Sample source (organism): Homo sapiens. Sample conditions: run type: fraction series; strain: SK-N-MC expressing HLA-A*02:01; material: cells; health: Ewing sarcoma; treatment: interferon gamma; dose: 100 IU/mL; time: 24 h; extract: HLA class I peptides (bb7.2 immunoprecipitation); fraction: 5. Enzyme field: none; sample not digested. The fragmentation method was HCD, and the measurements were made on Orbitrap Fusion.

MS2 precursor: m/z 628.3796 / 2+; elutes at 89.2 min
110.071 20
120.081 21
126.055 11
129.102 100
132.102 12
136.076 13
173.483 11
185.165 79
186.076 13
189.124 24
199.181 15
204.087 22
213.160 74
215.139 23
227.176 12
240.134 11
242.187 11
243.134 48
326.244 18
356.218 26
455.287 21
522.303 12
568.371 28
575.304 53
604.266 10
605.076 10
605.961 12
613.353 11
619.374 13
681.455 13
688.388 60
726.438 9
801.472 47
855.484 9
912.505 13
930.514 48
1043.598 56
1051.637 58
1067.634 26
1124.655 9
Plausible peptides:
* VLLEIIKEEGL - firm
Modifications: none; Formula: C58H102N12O18; Mass error: +0.9 ppm; Taxon: Homo sapiens; Precursor neutral mass: 1254.745 Da
Peaks accounted for: 132.102 y1, 185.165 a2, 189.124 y2, 199.181 int(LL-CO), 213.160 b2, 215.139 int(LE-CO), 227.176 int(LL), 242.187 int(IK), 243.134 int(LE), 326.244 b3, 356.218 int(LLE), 455.287 b4, 522.303 y9++, 568.371 b5, 575.304 y5, 619.374 p-H2O++, 681.455 b6, 688.388 y6, 801.472 y7, 912.505 y8-H2O, 930.514 y8, 1043.598 y9, 1067.634 b9, 1124.655 b10